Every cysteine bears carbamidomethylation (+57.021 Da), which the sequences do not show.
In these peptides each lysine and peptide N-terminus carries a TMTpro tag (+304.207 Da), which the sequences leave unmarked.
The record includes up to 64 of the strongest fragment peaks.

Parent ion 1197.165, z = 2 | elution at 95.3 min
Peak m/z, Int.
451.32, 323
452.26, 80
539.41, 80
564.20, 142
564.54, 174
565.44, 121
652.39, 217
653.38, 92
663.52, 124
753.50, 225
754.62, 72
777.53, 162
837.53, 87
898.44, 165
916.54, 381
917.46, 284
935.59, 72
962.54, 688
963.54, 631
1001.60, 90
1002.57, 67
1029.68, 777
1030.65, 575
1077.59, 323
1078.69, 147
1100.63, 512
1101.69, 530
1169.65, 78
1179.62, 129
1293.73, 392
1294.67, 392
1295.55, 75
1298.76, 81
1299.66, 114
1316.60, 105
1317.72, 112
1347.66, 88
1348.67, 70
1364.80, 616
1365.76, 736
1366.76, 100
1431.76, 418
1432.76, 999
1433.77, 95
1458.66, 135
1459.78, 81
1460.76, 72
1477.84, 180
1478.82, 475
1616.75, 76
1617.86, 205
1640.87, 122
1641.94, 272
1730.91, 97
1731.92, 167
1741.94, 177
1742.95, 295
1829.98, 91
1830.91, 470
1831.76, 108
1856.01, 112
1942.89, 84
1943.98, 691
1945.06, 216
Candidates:
1. SFLTYIASEDGQNVLK | 99%
Theoretical neutral mass: 2392.3135 Da | Matched intensity: 54% | Bonds covered: 12 of 15 | Protein: Phosphate-binding protein (KY5_3809, A0A291QBG6) | Residues: 336-351 | Species: Streptomyces formicae | Precursor neutral mass: 2392.315 Da
Interpreted peaks: y1 = 451.32, y1 isotope = 452.26, b2 = 539.41, y2 = 564.54, b3 = 652.39, b3 isotope = 653.38, y3 = 663.52, b4 = 753.50, b4 isotope = 754.62, y4 = 777.53, b5-H2O = 898.44, b5 = 916.54, b5 isotope = 917.46, y6 = 962.54, a6 or y15++ = 1001.60, b6 = 1029.68, b6 isotope = 1030.65, y7 = 1077.59, y7 isotope = 1078.69, b7 = 1100.63, b8-H2O = 1169.65, y9 = 1293.73, y9 isotope = 1294.67, b9-H2O = 1298.76, b9 = 1316.60, y10-NH3 = 1347.66, y10-NH3 isotope = 1348.67, y10 = 1364.80, b10 = 1431.76, y11 = 1477.84, b12 = 1616.75, y12 = 1640.87, b13 = 1730.91, y13 = 1741.94, b14 = 1829.98, b15 = 1942.89

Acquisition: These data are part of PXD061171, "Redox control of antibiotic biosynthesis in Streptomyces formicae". The sample was obtained from Streptomyces formicae. Sample conditions: material: whole-cell biomass; medium: SFM agar; time: 5 days growth. Protease: trypsin. Mass spectrometer Orbitrap Eclipse, fragmentation CID. Expect fragment mass errors of up to 0.5 m/z.